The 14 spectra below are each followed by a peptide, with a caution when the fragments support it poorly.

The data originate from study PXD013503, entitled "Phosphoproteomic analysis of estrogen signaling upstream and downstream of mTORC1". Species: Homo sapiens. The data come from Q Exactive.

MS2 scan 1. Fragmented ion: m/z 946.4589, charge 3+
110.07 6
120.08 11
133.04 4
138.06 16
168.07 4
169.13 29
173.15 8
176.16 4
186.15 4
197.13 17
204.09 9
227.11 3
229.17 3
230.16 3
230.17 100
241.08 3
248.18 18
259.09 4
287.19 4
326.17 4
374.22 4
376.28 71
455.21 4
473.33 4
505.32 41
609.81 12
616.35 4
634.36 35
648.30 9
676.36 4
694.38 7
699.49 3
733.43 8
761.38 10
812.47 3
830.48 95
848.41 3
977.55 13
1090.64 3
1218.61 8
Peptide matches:
1. (tmt)-GSC(cam)NLSRVDS(ph)TTC(cam)LFPVEEK(tmt), probability 45%
2. (tmt)-GSC(cam)NLSRVDST(ph)TC(cam)LFPVEEK(tmt), probability 30%
3. (tmt)-GSC(cam)NLSRVDSTT(ph)C(cam)LFPVEEK(tmt), probability 25%
The peaks do not settle the modification site.
Protein match: Glutamine--fructose-6-phosphate aminotransferase [isomerizing] 1 (GFPT1, Q06210)
Organism: Homo sapiens
Measured neutral mass: 2836.355 Da
Explained peaks, taking the likeliest candidate: {"imm(F)": 120.08, "imm(C(cam))": 133.04, "internal PV-CO": 169.13, "internal PV": 197.13, "cleaved tag": 230.17, "internal EE-H2O": 241.08, "internal EE": 259.09, "b1": 287.19, "internal PVE": 326.17, "b2": 374.22, "y1": 376.28, "internal PVEE": 455.21, "y2": 505.32, "b9²⁺": 609.81, "y3-H2O": 616.35, "y3": 634.36, "b4": 648.30, "y9²⁺": 676.36, "y4": 733.43, "b5": 761.38, "y5-H2O": 812.47, "y5": 830.48, "b6": 848.41, "y6": 977.55, "y7": 1090.64, "b9": 1218.61}

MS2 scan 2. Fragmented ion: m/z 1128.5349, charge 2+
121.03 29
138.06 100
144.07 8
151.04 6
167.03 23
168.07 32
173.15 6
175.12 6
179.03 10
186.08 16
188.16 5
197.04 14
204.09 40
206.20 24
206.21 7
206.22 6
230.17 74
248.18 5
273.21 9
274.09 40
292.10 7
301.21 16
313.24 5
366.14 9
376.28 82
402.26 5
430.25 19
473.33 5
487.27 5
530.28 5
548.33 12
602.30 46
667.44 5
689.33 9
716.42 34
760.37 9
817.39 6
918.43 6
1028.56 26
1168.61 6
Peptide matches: no peptide assigned
Measured neutral mass: 2255.055 Da

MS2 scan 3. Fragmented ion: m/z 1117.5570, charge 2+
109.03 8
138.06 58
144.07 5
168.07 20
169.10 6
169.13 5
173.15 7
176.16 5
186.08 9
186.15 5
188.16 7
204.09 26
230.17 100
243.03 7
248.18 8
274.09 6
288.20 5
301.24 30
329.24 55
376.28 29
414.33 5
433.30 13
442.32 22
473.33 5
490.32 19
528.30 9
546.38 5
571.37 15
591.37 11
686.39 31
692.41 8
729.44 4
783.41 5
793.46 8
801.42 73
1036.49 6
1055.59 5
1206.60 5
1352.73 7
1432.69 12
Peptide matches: no reliable match
Measured neutral mass: 2233.099 Da

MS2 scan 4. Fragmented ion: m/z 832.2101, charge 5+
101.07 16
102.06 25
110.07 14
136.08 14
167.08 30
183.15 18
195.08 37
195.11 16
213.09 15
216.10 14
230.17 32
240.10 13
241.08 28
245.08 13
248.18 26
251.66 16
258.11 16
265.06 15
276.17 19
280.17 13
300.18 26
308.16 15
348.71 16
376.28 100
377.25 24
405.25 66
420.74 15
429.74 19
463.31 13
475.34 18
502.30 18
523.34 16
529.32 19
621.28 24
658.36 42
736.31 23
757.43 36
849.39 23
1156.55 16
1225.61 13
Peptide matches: unidentified
Measured neutral mass: 4156.014 Da

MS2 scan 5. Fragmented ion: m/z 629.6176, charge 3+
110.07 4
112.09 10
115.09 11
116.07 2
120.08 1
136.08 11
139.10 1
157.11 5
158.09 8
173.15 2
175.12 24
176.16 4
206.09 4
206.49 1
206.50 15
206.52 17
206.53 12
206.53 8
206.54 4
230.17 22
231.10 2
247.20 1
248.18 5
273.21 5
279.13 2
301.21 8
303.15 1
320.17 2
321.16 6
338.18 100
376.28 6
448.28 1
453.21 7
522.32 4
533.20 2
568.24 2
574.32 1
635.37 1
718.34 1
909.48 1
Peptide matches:
1. (tmt)-AFGS(ph)GYRRDDDYR, probability 90%
2. (tmt)-AFGSGY(ph)RRDDDYR, probability 10%
The peaks do not settle the modification site.
Monoisotopic mass: 1885.8311 Da
Precursor mass error: -0.1 ppm
Protein match: Eukaryotic translation initiation factor 4B (EIF4B, P23588)
Organism: Homo sapiens
Measured neutral mass: 1885.831 Da
Explained peaks, taking the likeliest candidate: {"imm(R-NH3)": 112.09, "imm(F)": 120.08, "imm(Y)": 136.08, "y1-H2O": 157.11, "y1-NH3": 158.09, "y1": 175.12, "cleaved tag": 230.17, "a1": 273.21, "b1": 301.21, "y2-H2O": 320.17, "y2-NH3": 321.16, "y2": 338.18, "b2": 448.28, "y3": 453.21, "y4": 568.24, "b4-H3PO4": 574.32}

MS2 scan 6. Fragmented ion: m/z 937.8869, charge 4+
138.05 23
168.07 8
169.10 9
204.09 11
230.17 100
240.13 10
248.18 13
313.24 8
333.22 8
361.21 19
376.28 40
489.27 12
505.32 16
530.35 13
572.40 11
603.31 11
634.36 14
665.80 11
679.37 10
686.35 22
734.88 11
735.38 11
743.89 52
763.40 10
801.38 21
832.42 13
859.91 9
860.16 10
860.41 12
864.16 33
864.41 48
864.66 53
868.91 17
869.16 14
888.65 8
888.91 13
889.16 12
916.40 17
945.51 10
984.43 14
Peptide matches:
1. (tmt)-MQNT(ph)DDEERPQ(deam)LS(ph)DDERQQLS(ph)EEEK(tmt), probability 30%
2. (tmt)-MQNT(ph)DDEERPQLS(ph)DDERQQ(deam)LS(ph)EEEK(tmt), probability 25%
3. (tmt)-MQNT(ph)DDEERPQLS(ph)DDERQ(deam)QLS(ph)EEEK(tmt), probability 20%
4. (tmt)-MQNT(ph)DDEERPQLS(ph)DDERQQLS(ph)EEEK(tmt) with an M+1 precursor, probability 10%
A deamidated peptide is hard to tell from a heavier isotope of the unmodified one.
Protein match: RNA polymerase-associated protein LEO1 (LEO1, Q8WVC0)
Organism: Homo sapiens
Measured neutral mass: 3747.518 Da
Explained peaks, taking the likeliest candidate: {"cleaved tag": 230.17, "a1": 333.22, "b1": 361.21, "y1": 376.28, "b2": 489.27, "y2": 505.32, "b3": 603.31, "y3": 634.36, "b9-H3PO4²⁺": 665.80, "y9-H3PO4²⁺": 679.37, "b4-H3PO4": 686.35, "y10-H3PO4²⁺": 743.89, "y4": 763.40, "b5-H3PO4": 801.38, "y5-H3PO4": 832.42, "b6-H3PO4": 916.40, "y6-H3PO4": 945.51}

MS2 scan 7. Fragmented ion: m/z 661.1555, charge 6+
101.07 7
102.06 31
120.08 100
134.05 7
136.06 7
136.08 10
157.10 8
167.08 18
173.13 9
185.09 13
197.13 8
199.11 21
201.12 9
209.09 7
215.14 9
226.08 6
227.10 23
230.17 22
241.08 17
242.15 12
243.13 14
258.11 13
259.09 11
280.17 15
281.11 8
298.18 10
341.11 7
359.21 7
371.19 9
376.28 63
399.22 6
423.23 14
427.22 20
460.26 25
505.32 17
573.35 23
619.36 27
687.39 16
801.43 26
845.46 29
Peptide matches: not identified
Measured neutral mass: 3960.889 Da

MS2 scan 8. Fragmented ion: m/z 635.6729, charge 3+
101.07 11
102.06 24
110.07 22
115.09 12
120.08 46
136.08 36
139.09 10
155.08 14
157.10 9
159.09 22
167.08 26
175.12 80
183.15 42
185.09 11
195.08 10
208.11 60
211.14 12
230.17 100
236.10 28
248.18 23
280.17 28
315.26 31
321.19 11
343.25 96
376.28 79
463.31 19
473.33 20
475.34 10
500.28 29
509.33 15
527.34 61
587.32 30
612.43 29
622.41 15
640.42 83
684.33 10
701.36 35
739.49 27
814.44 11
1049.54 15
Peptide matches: no confident match
Measured neutral mass: 1903.997 Da

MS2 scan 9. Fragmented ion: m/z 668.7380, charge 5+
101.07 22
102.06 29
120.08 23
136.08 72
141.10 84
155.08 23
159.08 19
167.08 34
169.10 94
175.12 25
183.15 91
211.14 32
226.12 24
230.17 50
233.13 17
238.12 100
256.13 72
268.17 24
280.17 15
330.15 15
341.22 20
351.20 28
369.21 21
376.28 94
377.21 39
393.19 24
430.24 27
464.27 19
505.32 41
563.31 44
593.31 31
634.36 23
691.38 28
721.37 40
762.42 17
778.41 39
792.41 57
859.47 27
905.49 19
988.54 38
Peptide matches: no confident match
Measured neutral mass: 3338.654 Da

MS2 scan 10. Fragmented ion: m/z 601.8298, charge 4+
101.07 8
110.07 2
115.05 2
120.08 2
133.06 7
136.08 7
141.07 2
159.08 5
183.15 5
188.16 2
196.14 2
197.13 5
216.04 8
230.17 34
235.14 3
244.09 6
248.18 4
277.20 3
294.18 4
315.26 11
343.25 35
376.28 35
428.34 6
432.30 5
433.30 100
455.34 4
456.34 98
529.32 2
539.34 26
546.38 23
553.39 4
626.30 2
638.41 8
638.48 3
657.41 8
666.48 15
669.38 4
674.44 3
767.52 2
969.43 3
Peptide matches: none found
Measured neutral mass: 2403.290 Da

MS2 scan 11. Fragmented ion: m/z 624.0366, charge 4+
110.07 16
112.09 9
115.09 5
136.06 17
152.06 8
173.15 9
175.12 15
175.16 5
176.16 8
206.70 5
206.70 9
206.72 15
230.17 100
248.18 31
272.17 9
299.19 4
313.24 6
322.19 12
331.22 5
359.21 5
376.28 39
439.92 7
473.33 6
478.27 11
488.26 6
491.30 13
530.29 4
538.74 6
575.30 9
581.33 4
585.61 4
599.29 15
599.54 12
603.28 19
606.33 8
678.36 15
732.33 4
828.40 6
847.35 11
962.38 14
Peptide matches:
1. (tmt)-EEDEDDDRK(tmt)S(ph)EDDK(tmt) with an M+1 precursor, probability 99%
Monoisotopic mass: 2491.1208 Da
Protein match: Cell division cycle and apoptosis regulator protein 1 (CCAR1, Q8IX12)
Organism: Homo sapiens
Measured neutral mass: 2492.117 Da (M+1 peak)
Explained peaks: {"imm(R-NH3)": 112.09, "cleaved tag": 230.17, "a1": 331.22, "b1": 359.21, "y1": 376.28, "b2": 488.26, "y2": 491.30, "y6-H3PO4²⁺": 581.33, "p-H3PO4⁴⁺": 599.29, "p-H3PO4⁴⁺ M+1": 599.54, "b3": 603.28, "y3": 606.33, "b4": 732.33, "b5": 847.35, "b6": 962.38}

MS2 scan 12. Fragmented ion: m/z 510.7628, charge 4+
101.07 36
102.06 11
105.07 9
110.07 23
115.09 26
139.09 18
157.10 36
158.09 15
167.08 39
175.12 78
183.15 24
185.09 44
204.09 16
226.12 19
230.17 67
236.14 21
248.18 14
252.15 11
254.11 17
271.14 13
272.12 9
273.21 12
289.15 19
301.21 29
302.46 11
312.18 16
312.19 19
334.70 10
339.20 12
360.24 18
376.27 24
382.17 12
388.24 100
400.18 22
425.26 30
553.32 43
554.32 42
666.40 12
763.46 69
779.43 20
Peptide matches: no confident match
Measured neutral mass: 2039.022 Da

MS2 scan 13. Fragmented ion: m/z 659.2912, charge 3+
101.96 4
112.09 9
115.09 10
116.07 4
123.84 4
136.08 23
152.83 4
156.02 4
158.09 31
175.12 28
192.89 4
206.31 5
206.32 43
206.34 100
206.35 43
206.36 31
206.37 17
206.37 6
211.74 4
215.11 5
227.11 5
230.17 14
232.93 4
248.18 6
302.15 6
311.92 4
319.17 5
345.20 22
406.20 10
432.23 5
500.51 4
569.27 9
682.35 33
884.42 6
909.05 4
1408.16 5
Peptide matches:
1. (tmt)-DSYS(ph)SSRSDLYSSGR, probability 35%
2. (tmt)-DSYSS(ph)SRSDLYSSGR, probability 30%
3. (tmt)-DSYSSS(ph)RSDLYSSGR, probability 20%
4. (tmt)-DSY(ph)SSSRSDLYSSGR, probability 5%
The peaks do not settle the modification site.
Protein match: RNA-binding motif protein, X chromosome (RBMX, P38159)
Organism: Homo sapiens
Measured neutral mass: 1974.852 Da
Explained peaks, taking the likeliest candidate: {"imm(R-NH3)": 112.09, "imm(Y)": 136.08, "y1-NH3": 158.09, "y1": 175.12, "y2-NH3": 215.11, "cleaved tag": 230.17, "y3-NH3": 302.15, "y3": 319.17, "b1": 345.20, "y4": 406.20, "b2": 432.23, "y5": 569.27, "y6": 682.35, "y8": 884.42}

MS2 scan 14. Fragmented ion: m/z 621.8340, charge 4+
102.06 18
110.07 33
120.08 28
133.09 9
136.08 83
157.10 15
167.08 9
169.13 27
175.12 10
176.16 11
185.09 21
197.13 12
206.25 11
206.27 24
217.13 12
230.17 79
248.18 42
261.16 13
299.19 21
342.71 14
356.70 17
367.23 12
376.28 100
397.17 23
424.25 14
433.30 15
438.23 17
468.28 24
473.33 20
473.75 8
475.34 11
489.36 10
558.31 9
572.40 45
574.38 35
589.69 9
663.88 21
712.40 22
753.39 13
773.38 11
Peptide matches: unknown
Measured neutral mass: 2483.307 Da